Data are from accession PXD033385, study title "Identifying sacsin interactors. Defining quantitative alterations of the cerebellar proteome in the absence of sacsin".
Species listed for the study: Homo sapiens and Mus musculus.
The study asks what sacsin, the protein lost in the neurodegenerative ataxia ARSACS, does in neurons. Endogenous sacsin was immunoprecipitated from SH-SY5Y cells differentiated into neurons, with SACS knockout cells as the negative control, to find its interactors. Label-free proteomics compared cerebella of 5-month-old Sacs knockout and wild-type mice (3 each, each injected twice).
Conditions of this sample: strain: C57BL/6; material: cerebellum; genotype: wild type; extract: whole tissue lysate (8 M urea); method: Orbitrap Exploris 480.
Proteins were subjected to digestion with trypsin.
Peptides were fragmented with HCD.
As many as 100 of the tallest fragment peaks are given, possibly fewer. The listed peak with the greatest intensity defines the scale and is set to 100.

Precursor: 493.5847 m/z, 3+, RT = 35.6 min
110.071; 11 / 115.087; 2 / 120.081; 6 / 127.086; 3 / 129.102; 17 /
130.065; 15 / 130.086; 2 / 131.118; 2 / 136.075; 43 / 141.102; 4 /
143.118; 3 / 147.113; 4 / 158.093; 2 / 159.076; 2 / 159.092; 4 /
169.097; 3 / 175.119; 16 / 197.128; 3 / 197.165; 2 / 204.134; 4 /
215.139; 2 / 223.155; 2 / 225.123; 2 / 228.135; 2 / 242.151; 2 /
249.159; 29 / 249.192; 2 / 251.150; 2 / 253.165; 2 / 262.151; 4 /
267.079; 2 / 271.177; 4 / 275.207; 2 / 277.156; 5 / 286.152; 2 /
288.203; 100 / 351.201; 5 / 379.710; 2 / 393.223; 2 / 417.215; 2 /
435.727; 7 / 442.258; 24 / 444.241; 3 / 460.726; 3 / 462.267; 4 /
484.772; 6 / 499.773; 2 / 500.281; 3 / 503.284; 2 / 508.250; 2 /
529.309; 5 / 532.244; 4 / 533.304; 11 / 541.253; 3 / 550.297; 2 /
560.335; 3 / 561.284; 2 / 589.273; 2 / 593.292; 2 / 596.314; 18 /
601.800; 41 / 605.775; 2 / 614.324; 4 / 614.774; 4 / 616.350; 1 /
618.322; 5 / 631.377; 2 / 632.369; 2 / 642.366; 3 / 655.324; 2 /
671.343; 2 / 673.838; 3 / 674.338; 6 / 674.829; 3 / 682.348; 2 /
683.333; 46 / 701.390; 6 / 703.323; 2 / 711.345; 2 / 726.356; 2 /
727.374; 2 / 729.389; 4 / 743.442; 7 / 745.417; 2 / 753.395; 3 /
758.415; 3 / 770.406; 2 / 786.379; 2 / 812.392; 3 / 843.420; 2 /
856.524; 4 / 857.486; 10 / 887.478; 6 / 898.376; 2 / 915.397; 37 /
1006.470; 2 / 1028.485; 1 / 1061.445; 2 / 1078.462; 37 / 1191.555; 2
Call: IYCTDLRNPDIR
P(correct): 0.99
Mass error: -1.7 ppm
Bonds covered: 9 of 11
Order not shown by the fragments: L6-R7, P9-D10
Matched peaks: y_2 at 288.203, y_11^2+ at 683.333, immonium Y at 136.075, y_10^2+ at 601.800, a_2 at 249.159, y_7^2+ at 442.258, y_5-H2O at 596.314, y_1 at 175.119, b_2 at 277.156, y_2-NH3 at 271.177, y_5 at 614.324, y_4 at 500.281, y_6-NH3 at 753.395, y_1-NH3 at 158.093, y_9^2+ at 550.297, int(YC) at 267.079, y_8^2+ at 499.773, y_10-NH3^2+ at 593.292, b_10 at 1191.555